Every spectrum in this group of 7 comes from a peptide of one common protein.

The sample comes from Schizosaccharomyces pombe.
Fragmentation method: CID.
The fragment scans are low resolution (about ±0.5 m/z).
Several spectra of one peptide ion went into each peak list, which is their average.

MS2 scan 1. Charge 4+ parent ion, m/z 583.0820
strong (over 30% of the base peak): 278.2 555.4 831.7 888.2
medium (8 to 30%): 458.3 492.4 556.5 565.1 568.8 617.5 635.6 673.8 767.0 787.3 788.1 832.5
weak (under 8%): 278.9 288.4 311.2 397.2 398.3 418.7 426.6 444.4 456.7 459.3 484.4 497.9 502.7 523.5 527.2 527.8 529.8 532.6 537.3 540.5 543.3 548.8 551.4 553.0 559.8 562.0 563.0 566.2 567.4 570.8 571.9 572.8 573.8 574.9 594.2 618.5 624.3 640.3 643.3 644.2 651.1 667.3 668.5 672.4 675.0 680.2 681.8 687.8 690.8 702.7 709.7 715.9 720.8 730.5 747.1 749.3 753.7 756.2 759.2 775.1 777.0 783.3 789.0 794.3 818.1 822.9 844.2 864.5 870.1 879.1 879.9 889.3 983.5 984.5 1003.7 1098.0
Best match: LAQIC[Carbamidomethyl]GLNLIVHAEELPGLIR, high
Identified fragments: y5++ 278.2, y2+ 288.4, y4+ 458.3, y4+ isotope 459.3, b9++ 492.4, y5+ 555.4, y5+ isotope 556.5, y11++ 617.5, y17+++ 635.6, b6+ 643.3, y12++ 673.8, y13++ 730.5, b14++ 767.0, y14++ 787.3, b15++ 831.7, b16++ 888.2, b9+ 983.5, b9+ isotope 984.5

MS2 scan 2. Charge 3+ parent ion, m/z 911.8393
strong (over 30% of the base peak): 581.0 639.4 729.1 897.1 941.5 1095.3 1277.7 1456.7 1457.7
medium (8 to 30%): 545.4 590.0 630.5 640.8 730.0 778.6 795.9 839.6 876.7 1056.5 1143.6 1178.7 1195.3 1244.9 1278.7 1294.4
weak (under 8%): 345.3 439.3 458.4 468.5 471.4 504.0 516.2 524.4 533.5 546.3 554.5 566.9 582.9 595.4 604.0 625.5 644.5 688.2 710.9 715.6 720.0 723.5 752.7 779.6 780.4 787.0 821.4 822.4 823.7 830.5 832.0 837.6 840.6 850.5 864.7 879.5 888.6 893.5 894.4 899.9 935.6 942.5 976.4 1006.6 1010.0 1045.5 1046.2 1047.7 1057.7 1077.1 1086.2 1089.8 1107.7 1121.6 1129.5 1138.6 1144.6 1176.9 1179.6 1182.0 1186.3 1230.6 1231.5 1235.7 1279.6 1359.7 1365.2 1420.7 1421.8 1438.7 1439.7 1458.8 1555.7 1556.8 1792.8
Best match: RPLLDQVIATAVPESSDPEAVSIVVK, high
Identified fragments: y3+ 345.3, y4+ 458.4, y5+ 545.4, y5+ isotope 546.3, b11++ 590.0, b5+ 595.4, b12-H2O++ 630.5, b12++ 639.4, y14++ 729.1, y15++ 778.6, b15++ 795.9, b7+ 822.4, b16++ 839.6, b17++ 897.1, y18++ 899.9, b8+ 935.6, y9+ 941.5, y9+ isotope 942.5, b9+ 1006.6, b19++ 1010.0, b20++ 1045.5, y10+ 1056.5, y10+ isotope 1057.7, b21++ 1095.3, b10+ 1107.7, b22++ 1138.6, y11+ 1143.6, y11+ isotope 1144.6, b11+ 1178.7, b11+ isotope 1179.6, b23++ 1195.3, y12+ 1230.6, y12+ isotope 1231.5, b24++ 1244.9, b12+ 1277.7, b12+ isotope 1278.7, b25++ 1294.4, y13+ 1359.7, y14-H2O+ 1438.7, y14+ 1456.7, y14+ isotope 1457.7, y15+ 1555.7, y15+ isotope 1556.8, b17+ 1792.8

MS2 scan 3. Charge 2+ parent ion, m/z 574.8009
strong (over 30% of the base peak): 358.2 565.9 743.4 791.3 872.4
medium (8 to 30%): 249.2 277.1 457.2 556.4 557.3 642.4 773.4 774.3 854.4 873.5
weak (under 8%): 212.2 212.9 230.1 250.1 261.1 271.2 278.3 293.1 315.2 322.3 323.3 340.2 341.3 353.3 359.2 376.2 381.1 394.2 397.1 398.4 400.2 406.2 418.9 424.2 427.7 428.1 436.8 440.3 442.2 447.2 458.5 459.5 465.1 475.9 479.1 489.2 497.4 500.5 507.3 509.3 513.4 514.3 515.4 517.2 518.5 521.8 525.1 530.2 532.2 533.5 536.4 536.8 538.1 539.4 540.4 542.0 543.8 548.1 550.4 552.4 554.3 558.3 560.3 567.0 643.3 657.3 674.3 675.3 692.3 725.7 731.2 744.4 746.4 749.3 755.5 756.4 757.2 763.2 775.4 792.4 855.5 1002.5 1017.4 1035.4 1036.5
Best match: IYETANVPNK, high
Identified fragments: a2+ 249.2, b2+ 277.1, y3-H2O+ 340.2, y3+ 358.2, y3+ isotope 359.2, b3+ 406.2, y4+ 457.2, b4+ 507.3, y5-NH3+ 554.3, b5-H2O+ 560.3, p-H2O++ 565.9, y6+ 642.4, y6+ isotope 643.3, b6-H2O+ 674.3, b6-NH3+ 675.3, b6+ 692.3, y7+ 743.4, y7+ isotope 744.4, b7-H2O+ 773.4, b7-NH3+ 774.3, b7-NH3+ isotope 775.4, b7+ 791.3, b7+ isotope 792.4, y8-H2O+ 854.4, y8-H2O+ isotope 855.5, y8+ 872.4, y8+ isotope 873.5, y9+ 1035.4, y9+ isotope 1036.5

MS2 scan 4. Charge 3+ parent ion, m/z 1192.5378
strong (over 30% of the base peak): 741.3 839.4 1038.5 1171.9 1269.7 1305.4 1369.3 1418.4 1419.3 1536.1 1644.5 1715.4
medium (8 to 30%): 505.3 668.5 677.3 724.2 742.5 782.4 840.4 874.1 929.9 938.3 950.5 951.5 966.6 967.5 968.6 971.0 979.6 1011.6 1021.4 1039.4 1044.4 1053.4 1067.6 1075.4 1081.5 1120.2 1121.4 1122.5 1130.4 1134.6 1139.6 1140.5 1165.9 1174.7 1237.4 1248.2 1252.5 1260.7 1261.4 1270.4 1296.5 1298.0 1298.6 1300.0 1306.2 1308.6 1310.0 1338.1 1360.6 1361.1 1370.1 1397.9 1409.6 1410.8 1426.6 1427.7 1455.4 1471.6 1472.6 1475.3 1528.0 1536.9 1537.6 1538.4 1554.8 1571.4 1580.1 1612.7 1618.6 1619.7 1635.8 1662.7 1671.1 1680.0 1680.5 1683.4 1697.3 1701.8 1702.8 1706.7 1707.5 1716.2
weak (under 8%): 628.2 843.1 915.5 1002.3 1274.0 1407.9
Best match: M[Oxidation]ASHANLPGADNLYM[Oxidation]QQFQQLM[Oxidation]AQGNYSEAAK, high
Identified fragments: y5+ 505.3, b6+ 628.2, y6+ 668.5, b7+ 741.3, y7+ 782.4, y8+ 839.4, y8+ isotope 840.4, b16++ 874.1, y16++ 915.5, b10+ 966.6, y9+ 967.5, y9+ isotope 968.6, y17++ 979.6, b18-H2O++ 1002.3, b18++ 1011.6, y10+ 1038.5, y10+ isotope 1039.4, b19++ 1075.4, b11+ 1081.5, y19++ 1134.6, b20++ 1139.6, y21++ 1248.2, b22++ 1269.7, y12+ 1298.6, b23++ or y22++ 1305.4, b13+ 1308.6, b24++ 1369.3, b25++ 1397.9, y25++ 1418.4, y13+ 1426.6, y13+ isotope 1427.7, b14+ 1471.6, b14+ isotope 1472.6, b27++ 1536.1, y14+ 1554.8, b15+ 1618.6, b15+ isotope 1619.7, b29++ 1644.5, y15+ 1701.8, y15+ isotope 1702.8

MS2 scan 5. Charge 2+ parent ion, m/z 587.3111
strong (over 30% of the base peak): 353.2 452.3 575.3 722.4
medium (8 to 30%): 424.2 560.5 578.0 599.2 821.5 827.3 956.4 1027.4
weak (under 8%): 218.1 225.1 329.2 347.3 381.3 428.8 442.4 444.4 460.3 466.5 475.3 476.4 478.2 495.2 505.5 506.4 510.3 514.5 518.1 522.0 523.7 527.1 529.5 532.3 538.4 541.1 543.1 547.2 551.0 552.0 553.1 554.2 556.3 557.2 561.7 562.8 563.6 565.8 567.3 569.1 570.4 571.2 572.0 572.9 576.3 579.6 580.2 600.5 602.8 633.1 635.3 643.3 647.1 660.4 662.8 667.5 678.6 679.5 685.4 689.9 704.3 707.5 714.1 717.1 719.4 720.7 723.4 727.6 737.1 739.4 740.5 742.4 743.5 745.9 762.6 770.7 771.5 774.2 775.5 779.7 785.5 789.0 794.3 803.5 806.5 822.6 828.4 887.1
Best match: Q[Gln->pyro-Glu]LQVFDLEAK, high
Identified fragments: y2+ 218.1, y3-H2O+ 329.2, y3+ 347.3, b3+ 353.2, a4+ 424.2, b4+ 452.3, y4+ 460.3, y8++ 475.3, y5-H2O+ 557.2, y5+ 575.3, y5+ isotope 576.3, b5+ 599.2, y6-H2O+ 704.3, y6+ 722.4, y6+ isotope 723.4, y7+ 821.5, y7+ isotope 822.6, b7+ 827.3, b7+ isotope 828.4, b8+ 956.4, b9+ 1027.4

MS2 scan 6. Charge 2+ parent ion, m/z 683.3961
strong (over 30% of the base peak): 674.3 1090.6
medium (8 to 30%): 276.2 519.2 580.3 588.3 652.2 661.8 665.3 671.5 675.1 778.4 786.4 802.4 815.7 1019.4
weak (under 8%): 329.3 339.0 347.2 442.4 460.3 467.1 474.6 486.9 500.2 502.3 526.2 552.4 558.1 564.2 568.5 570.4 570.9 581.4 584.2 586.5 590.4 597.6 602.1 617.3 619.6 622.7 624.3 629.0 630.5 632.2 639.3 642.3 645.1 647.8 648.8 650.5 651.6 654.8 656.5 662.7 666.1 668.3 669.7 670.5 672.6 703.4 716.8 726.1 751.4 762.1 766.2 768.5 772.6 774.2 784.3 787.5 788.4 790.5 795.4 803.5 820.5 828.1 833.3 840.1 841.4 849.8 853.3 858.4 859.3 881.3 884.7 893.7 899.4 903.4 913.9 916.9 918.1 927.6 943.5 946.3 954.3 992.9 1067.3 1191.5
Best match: Q[Gln->pyro-Glu]NLQIVVQIATR, high
Identified fragments: y2+ 276.2, y3+ 347.2, y4+ 460.3, b4+ 467.1, b5+ 580.3, b5+ isotope 581.4, y5+ 588.3, p-H2O++ 674.3, y7-H2O+ 768.5, b7+ 778.4, y7+ 786.4, y7+ isotope 787.5, b9+ 1019.4, b10+ 1090.6

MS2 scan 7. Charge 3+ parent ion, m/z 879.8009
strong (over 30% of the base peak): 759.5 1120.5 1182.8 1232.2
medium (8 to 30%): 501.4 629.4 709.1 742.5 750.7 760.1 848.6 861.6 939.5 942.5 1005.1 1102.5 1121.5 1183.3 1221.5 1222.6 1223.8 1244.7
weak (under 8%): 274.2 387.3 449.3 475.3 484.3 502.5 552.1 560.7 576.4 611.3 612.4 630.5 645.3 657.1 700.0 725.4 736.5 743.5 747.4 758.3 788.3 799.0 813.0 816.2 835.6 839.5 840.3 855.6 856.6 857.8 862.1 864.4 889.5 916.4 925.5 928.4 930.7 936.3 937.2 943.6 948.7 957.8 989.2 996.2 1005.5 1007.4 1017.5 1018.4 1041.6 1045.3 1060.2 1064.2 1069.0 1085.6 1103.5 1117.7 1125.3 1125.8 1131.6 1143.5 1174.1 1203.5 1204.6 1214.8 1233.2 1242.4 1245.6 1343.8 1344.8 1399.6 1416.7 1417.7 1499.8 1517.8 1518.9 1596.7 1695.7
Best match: LATYTSQQNITPDYVSLLQNLVR, high
Identified fragments: y2+ 274.2, y3+ 387.3, b4+ 449.3, y4-NH3+ 484.3, y4+ 501.4, y4+ isotope 502.5, y5+ 629.4, y5+ isotope 630.5, y12++ 709.1, y6-NH3+ 725.4, y6+ 742.5, y6+ isotope 743.5, b7-H2O+ 747.4, y13-H2O++ or y13-NH3++ 750.7, y13++ 759.5, b14++ 799.0, b15++ 848.6, y7+ 855.6, y8-NH3+ 925.5, b17-H2O++ 939.5, y8+ 942.5, y8+ isotope 943.6, b18++ 1005.1, b9+ 1007.4, y9+ 1041.6, b10-H2O+ 1102.5, b10+ 1120.5, b10+ isotope 1121.5, b21++ 1182.8, b11+ 1221.5, b11+ isotope 1222.6, b22++ 1232.2, y13+ 1517.8, y13+ isotope 1518.9, b14+ 1596.7, b15+ 1695.7

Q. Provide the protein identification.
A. Probable clathrin heavy chain (chc1, Q10161).